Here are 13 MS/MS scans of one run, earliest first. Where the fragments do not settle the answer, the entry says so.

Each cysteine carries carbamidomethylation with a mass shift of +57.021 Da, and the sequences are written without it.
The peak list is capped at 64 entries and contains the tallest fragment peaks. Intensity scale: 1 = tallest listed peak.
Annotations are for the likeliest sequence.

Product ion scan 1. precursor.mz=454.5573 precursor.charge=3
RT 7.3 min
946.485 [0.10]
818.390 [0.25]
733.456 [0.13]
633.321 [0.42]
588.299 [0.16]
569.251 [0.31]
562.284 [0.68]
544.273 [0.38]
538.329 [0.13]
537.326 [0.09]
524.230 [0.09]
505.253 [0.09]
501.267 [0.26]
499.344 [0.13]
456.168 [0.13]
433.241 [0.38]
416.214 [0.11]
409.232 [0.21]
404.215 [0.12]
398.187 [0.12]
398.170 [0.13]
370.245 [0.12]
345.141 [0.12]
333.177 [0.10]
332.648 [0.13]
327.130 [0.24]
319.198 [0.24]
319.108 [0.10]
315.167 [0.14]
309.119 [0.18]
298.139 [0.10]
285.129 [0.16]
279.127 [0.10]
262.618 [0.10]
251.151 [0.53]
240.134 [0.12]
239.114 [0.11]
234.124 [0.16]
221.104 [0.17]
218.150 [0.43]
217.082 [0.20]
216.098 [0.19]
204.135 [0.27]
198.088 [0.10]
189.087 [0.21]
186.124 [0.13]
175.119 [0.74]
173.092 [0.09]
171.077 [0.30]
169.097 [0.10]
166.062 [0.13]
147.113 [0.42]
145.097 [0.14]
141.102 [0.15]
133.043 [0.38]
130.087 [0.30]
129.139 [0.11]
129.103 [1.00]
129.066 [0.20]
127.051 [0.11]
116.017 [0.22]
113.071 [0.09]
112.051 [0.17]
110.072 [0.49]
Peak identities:
y1-H2O+: 129.10
y1-NH3+: 130.09
y1+: 147.11
y2-H2O+: 186.12
a2+: 189.09
y2+: 204.14
b2+: 217.08
int. PAE: 298.14
y3-H2O+: 315.17
y3+: 333.18
b4-H2O+: 398.17
y4+: 404.22
y5+: 501.27
b5+: 544.27
y6+: 588.30
y8+: 818.39
y9+: 946.49
Ranked matches: {"TDAQKTESPAEGK": "98%"}
Formula: C55H92N16O24 | Mass error: +2.2 ppm
Probably co-isolated: IHM[Oxidation]GNCAENTAK (3+), giving y2+ 218.15, b2+ 251.15, y3+ 319.20, b3+ 398.19, y4+ 433.24, y5+ 562.28, b5+ 569.25, y6+ 633.32

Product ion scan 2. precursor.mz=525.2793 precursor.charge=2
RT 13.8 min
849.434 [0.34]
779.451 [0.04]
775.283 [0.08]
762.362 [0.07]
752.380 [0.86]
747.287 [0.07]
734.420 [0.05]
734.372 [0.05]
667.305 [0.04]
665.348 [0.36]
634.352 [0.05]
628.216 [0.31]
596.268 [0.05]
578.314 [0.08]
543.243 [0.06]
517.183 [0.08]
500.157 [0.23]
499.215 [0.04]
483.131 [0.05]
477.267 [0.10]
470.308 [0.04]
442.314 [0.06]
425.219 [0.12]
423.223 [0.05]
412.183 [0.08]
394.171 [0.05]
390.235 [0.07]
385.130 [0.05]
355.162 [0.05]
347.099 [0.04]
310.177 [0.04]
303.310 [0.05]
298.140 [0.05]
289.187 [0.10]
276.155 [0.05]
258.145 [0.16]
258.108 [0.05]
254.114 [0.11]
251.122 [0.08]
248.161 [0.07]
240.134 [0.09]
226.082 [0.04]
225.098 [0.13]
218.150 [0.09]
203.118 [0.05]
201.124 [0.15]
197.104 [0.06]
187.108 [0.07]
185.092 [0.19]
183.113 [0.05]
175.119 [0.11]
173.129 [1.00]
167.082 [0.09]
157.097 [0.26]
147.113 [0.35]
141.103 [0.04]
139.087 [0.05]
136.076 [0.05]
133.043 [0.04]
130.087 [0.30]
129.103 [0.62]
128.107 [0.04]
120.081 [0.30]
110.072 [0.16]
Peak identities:
y1-H2O+: 129.10
y1-NH3+: 130.09
y1+: 147.11
int. PS-CO: 157.10
int. PS-H2O: 167.08
a2+: 173.13
b2-H2O+: 183.11
int. PS: 185.09
b2+: 201.12
y2+: 218.15
y3+: 289.19
y4+: 390.24
y9++: 425.22
y5+: 477.27
y6+: 578.31
y7+: 665.35
y8-H2O+: 734.37
y8+: 752.38
y9+: 849.43
Ranked matches: {"SLPSSTSTAAK": "99%"}
Formula: C43H76N12O18 | Mass error: +3.8 ppm | From protein: Protein phosphatase 1 regulatory subunit 12A (Ppp1r12a, Q9DBR7)

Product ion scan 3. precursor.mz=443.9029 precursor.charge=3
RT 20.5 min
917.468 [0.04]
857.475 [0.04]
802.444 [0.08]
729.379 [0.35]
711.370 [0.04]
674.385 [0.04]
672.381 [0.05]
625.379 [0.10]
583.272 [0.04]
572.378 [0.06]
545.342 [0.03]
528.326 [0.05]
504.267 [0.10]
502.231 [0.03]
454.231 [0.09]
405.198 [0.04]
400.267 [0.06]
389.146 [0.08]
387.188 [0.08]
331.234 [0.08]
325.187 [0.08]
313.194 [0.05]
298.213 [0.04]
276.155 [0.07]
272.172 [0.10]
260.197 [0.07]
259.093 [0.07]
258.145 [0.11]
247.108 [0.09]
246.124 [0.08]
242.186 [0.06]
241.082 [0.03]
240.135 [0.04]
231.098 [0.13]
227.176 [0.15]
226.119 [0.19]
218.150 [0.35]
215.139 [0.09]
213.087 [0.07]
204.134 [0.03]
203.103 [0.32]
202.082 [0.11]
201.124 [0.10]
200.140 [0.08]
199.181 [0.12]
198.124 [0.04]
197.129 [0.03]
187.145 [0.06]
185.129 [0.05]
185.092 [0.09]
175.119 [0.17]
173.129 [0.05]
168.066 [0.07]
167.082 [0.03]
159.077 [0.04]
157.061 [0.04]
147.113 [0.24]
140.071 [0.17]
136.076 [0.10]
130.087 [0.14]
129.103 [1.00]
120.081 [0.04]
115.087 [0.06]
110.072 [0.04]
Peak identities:
y1-H2O+: 129.10
y1-NH3+: 130.09
y1+: 147.11
y3++: 203.10
b2-H2O+: 213.09
b2+: 231.10
y2-H2O+: 258.15
y2+: 276.16
int. PQV: 325.19
y3-H2O+: 387.19
y3+: 405.20
int. PQVE: 454.23
y4+: 504.27
int. PQVEE: 583.27
y6-H2O+: 711.37
y6+: 729.38
y7+: 857.48
Ranked matches: {"TEELKPQVEEK": "99%"}
Formula: C57H96N14O22 | Mass error: +3.4 ppm | From protein: Ras GTPase-activating protein-binding protein 2 (G3bp2, P97379)

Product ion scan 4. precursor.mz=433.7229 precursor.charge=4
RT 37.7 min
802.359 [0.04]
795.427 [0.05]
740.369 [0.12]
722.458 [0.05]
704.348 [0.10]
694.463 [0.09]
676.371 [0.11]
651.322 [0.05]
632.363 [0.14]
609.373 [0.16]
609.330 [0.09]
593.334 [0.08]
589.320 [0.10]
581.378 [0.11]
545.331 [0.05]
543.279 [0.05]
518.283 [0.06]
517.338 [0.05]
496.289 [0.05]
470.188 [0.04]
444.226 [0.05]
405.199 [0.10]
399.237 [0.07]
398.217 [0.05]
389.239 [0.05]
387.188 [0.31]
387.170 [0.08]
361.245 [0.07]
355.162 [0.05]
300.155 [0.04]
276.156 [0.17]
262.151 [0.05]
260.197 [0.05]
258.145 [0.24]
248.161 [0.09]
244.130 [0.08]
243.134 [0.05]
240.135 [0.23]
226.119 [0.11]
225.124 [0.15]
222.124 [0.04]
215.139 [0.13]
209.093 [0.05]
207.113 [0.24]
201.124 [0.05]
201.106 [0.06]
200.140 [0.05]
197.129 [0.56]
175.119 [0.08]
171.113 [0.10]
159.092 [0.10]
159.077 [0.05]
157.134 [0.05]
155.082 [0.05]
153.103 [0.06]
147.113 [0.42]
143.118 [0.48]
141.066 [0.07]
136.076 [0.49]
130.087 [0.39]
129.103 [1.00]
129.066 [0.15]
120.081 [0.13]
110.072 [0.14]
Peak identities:
y1-H2O+: 129.10
y1-NH3+: 130.09
y1+: 147.11
a2+: 215.14
b2-H2O+: 225.12
b2+: 243.13
y2-H2O+: 258.15
y2+: 276.16
b3+: 300.16
y3-H2O+: 387.19
y3+: 405.20
y4+: 518.28
y5+: 589.32
y11-H2O++: 651.32
y6+: 704.35
Ranked matches: {"ELGLEKDDKDAIEEK": "99%"}
Formula: C73H122N18O30 | Mass error: +2.9 ppm | From protein: Lon protease homolog, mitochondrial (Lonp1, Q8CGK3)

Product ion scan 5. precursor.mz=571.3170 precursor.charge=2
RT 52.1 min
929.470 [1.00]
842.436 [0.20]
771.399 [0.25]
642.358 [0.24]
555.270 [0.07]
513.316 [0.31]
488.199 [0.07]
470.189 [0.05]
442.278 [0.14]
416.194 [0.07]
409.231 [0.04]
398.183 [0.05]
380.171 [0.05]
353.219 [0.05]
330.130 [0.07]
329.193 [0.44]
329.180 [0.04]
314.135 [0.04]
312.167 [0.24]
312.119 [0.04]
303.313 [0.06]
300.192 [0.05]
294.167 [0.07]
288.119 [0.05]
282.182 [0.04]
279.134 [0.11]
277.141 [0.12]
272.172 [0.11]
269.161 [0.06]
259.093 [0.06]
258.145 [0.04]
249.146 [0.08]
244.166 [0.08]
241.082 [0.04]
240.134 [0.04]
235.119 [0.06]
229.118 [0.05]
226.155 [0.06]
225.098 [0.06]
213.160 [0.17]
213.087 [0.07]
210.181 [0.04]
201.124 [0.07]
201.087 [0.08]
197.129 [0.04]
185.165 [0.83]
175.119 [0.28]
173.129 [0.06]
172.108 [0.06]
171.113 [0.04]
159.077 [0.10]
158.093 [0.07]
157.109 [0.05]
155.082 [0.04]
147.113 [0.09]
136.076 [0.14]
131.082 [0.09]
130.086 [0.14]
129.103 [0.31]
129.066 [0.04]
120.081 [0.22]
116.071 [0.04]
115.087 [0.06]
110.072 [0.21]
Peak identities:
int. SA-CO: 131.08
int. PG: 155.08
y1-H2O+: 157.11
y1-NH3+: 158.09
int. SA: 159.08
int. IS-CO: 173.13
y1+: 175.12
a2+: 185.17
int. AE: 201.09
int. IS: 201.12
b2+: 213.16
int. EE-H2O: 241.08
int. EE: 259.09
b3-H2O+: 282.18
int. SAE: 288.12
b3+: 300.19
int. AEE-H2O: 312.12
y3-NH3+: 312.17
y3+: 329.19
int. AEE: 330.13
b4-H2O+: 353.22
y4+: 442.28
y5+: 513.32
y6+: 642.36
y7+: 771.40
y8+: 842.44
y9+: 929.47
Ranked matches: {"VISAEEALPGR": "99%"}
Formula: C49H84N14O17 | Mass error: +4.9 ppm | From protein: Mitochondrial peptide methionine sulfoxide reductase (Msra, Q9D6Y7)

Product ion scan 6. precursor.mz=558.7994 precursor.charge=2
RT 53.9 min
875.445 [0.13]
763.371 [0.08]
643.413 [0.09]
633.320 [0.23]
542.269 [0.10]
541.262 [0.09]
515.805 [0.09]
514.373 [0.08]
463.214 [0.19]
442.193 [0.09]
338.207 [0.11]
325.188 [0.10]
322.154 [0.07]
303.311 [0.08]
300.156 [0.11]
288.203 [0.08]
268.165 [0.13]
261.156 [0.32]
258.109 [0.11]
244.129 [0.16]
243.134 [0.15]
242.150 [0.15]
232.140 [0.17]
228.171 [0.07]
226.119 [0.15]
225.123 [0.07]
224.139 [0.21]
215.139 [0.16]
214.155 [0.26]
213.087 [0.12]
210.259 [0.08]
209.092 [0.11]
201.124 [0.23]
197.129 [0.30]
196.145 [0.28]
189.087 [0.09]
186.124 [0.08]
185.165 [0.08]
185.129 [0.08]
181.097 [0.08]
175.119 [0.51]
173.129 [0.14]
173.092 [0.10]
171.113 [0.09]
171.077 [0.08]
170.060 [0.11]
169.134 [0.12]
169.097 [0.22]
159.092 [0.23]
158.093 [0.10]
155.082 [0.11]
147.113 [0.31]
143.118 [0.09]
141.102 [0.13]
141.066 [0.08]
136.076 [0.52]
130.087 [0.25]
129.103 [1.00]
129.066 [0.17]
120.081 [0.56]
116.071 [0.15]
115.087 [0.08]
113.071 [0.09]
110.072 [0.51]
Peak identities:
y1-H2O+: 129.10
y1-NH3+: 130.09
y1+: 147.11
a2+: 214.16
b2-H2O+: 224.14
b2-NH3+: 225.12
b2+: 242.15
y2-NH3+: 244.13
y2+: 261.16
int. LEG: 300.16
b3-NH3+: 338.21
y4+: 463.21
y6+: 633.32
y8+: 875.45
Ranked matches: {"QLLEGISDNK": "99%"}
Formula: C47H81N13O18 | Mass error: +1.8 ppm | From protein: Dynein regulatory complex subunit 5 (Tcte1, A6H639)

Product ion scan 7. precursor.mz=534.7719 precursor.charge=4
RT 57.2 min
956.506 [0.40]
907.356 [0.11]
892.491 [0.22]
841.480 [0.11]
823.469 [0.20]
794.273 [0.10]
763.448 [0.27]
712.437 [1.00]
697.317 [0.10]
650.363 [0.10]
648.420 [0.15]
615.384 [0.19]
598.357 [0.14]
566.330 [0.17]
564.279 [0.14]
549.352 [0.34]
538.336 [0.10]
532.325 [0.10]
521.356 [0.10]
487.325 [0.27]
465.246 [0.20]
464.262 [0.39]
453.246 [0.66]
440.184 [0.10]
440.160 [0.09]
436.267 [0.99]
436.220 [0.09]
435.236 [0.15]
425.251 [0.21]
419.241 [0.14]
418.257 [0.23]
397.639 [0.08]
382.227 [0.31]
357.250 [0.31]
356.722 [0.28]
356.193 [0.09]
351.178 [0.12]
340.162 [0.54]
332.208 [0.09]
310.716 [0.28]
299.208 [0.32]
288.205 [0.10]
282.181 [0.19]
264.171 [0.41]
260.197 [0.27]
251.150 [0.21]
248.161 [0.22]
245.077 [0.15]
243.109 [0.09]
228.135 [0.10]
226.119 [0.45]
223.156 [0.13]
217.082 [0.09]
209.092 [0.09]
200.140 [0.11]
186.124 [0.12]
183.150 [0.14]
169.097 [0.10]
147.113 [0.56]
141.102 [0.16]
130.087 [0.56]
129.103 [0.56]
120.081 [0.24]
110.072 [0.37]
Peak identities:
Imm-H: 110.07
y1-H2O+: 129.10
y1-NH3+: 130.09
y1+: 147.11
y2+: 260.20
y3+: 357.25
b6++: 397.64
b3+: 440.16
b6+: 794.27
b7+: 907.36
Ranked matches: {"[Acetyl]-MEHHCGLITSNKETVPLK": "90%"}
Formula: C91H150N26O29S2 | Mass error: +3.8 ppm | From protein: von Willebrand factor A domain-containing protein 5A (Vwa5a, Q99KC8)

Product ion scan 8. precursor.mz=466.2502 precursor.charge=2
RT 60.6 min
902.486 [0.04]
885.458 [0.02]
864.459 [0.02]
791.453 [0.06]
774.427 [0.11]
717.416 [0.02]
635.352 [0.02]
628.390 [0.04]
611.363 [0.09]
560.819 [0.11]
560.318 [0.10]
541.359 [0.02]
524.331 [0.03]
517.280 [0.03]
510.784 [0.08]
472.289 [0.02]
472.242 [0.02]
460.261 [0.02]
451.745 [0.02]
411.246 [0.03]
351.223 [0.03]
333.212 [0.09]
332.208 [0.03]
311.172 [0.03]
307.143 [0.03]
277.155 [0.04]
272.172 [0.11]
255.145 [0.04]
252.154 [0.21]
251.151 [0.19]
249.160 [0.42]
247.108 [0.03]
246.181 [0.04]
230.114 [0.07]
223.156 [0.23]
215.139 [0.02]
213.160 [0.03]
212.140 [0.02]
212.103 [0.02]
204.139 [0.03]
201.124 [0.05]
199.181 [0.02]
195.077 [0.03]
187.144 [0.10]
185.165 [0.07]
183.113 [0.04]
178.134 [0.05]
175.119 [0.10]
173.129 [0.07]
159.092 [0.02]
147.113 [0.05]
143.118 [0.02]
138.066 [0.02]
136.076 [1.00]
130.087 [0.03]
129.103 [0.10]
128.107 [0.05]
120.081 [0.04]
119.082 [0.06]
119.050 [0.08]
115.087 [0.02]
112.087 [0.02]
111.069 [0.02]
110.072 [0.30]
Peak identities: no ion series assigned
Ranked matches: no reliable match

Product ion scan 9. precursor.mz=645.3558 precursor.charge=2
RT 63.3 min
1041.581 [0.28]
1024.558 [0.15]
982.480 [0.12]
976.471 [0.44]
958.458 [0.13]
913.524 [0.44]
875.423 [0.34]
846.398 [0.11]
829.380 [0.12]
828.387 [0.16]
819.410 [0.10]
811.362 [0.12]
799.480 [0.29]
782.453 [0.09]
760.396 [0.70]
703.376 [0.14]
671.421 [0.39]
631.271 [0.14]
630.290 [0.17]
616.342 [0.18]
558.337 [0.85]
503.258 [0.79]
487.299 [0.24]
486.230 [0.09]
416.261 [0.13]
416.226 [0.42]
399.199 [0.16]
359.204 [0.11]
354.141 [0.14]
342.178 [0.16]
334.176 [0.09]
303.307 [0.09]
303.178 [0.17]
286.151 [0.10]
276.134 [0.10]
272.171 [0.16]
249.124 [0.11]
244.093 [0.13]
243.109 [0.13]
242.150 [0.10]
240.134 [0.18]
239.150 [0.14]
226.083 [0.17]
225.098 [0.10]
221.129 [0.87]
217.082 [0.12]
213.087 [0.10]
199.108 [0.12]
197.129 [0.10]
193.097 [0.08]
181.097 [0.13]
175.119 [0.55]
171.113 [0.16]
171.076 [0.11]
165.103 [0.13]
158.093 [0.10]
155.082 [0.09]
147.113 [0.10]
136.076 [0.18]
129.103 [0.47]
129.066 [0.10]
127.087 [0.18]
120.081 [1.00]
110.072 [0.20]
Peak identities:
Imm-F: 120.08
y1-NH3+: 158.09
y1+: 175.12
a2+: 221.13
int. QI: 242.15
int. QN: 243.11
b2+: 249.12
int. FQ: 276.13
y2-NH3+: 286.15
y2+: 303.18
y3+: 416.26
y4+: 487.30
y5+: 558.34
y6+: 671.42
y7-NH3+: 782.45
y7+: 799.48
y8+: 913.52
y9-NH3+: 1024.56
y9+: 1041.58
Ranked matches: {"TFQNQIAAIQR": "99%"}
Formula: C56H92N18O17 | Mass error: +6.4 ppm | From protein: Integrator complex subunit 1 (Ints1, Q6P4S8)
Probably co-isolated: QKEFDPTITDGSLSGPSR (3+), giving y3+ 359.20, y4+ 416.23, y5+ 503.26, y6+ 616.34, y7+ 703.38, y8+ 760.40, b7+ 846.40, y9+ 875.42, y10+ 976.47

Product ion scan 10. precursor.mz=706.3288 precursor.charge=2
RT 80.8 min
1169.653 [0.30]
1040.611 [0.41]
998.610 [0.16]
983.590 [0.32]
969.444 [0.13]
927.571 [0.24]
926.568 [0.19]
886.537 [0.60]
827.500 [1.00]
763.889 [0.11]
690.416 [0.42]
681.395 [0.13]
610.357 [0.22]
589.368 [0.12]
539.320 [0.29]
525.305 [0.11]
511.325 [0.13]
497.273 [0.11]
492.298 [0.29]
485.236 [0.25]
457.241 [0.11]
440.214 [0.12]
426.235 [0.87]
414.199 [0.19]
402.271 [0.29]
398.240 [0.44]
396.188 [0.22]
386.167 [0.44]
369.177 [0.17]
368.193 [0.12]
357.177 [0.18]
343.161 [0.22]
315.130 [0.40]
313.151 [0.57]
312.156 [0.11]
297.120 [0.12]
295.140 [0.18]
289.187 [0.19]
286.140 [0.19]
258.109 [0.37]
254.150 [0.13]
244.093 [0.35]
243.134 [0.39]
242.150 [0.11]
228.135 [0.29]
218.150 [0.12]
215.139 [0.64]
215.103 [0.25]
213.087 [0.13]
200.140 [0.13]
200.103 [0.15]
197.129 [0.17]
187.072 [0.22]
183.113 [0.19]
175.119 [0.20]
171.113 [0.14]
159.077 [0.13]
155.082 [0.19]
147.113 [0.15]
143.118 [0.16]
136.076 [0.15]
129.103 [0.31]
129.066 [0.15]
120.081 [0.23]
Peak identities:
Imm-F: 120.08
y1+: 175.12
a2+: 215.14
b2+: 243.13
y7+: 969.44
Ranked matches: {"ELAEFQNEFER": "90%"}
Formula: C62H90N16O22 | Mass error: +1.1 ppm | From protein: Centriole and centriolar satellite protein OFD1 (Ofd1, Q80Z25)
Probably co-isolated: GAVDAAVPTNIIAAK (2+), giving b2+ 129.07, y1+ 147.11, y2+ 218.15, b3+ 228.14, y3+ 289.19, b4+ 343.16, y4+ 402.27, b5+ 414.20, b6+ 485.24, y8+ 827.50, y9+ 926.57

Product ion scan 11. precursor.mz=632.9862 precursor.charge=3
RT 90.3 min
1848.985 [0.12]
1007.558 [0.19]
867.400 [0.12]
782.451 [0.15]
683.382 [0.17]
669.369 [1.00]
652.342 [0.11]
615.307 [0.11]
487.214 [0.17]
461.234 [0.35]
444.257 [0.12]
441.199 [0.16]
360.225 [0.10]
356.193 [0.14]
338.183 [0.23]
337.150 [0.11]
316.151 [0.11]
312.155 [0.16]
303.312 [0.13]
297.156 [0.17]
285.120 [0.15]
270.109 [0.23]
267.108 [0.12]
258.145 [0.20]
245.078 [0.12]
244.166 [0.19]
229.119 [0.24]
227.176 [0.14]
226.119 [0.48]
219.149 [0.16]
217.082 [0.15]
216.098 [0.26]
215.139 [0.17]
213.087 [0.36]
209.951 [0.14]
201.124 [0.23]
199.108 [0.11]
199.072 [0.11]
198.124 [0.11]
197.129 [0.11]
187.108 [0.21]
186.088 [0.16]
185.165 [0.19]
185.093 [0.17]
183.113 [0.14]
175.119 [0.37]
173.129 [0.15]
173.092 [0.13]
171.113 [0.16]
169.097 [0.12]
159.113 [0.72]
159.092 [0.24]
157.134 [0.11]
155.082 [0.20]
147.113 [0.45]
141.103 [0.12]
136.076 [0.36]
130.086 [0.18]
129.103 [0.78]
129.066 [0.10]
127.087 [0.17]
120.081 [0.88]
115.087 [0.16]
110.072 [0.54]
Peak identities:
Imm-F: 120.08
y1+: 175.12
b2-NH3+: 199.07
b2+: 216.10
b3-H2O+: 285.12
int. PQA: 297.16
int. PDV: 312.16
y3-NH3+: 356.19
int. PDVE: 441.20
y4+: 444.26
y6-NH3+: 652.34
y6+: 669.37
y7+: 782.45
y9+: 1007.56
Ranked matches: {"SQSFPDVEPQLPQAPTR": "90%"}
Formula: C83H129N23O28 | Mass error: -0.5 ppm | From protein: Tensin-1 (Tns1, E9Q0S6)

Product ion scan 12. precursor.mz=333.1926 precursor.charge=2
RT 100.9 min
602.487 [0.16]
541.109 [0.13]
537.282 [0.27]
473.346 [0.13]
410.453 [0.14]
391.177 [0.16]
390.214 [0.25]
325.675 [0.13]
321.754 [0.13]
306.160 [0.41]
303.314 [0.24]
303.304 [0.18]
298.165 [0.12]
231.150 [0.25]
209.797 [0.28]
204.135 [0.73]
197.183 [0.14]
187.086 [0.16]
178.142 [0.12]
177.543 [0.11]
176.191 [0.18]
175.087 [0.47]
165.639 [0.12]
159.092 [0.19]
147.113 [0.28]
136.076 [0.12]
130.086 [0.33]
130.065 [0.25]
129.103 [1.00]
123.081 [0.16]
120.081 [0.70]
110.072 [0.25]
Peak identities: no ion series assigned
Ranked matches: no reliable match

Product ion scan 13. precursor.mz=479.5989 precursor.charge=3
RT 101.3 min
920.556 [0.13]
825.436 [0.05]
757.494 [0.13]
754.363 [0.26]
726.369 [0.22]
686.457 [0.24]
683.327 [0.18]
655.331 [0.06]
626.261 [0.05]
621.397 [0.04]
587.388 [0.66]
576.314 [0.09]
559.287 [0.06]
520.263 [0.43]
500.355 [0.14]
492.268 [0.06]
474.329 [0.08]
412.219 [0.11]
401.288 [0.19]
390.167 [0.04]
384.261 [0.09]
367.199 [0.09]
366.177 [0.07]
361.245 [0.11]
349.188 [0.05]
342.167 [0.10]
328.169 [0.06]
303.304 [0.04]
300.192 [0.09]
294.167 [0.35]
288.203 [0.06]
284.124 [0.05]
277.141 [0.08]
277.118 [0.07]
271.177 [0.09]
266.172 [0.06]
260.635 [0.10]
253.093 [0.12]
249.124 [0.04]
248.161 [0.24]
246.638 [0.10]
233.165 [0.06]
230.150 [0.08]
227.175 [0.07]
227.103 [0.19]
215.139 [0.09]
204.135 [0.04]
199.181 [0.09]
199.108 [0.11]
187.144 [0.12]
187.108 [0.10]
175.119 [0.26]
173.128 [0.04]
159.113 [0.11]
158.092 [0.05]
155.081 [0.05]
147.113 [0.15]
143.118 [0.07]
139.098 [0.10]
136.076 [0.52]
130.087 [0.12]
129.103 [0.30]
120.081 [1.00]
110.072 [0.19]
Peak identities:
Imm-F: 120.08
y1-H2O+: 129.10
y1-NH3+: 130.09
y1+: 147.11
y2-H2O+: 230.15
y2+: 248.16
int. GPE: 284.12
y3+: 361.25
b4+: 412.22
y4+: 474.33
b5+: 559.29
y5+: 621.40
Ranked matches: {"KGPEFQEFLLTK": "99%"}
Formula: C68H105N15O19 | Mass error: +2.6 ppm | From protein: Rap1 GTPase-activating protein 1 (Rap1gap, A2ALS5)

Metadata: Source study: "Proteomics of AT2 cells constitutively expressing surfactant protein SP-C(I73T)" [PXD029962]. The sample was sourced from Mus musculus. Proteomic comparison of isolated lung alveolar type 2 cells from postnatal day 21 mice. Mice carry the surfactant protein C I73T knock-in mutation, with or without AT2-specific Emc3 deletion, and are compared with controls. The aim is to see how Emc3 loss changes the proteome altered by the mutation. AT2 cells isolated, proteins extracted by MPLEx, reduced, alkylated, trypsin digested, C18 desalted; nanoLC (70 cm C18) on Q Exactive HF-X, data-dependent HCD, label-free. Conditions of this sample: strain: C57BL/6J; material: isolated lung alveolar type 2 cells; genotype: Sftpc I73T knock-in (I73T/CreERT). Enzyme used for proteolysis: trypsin. Fragmentation type: HCD.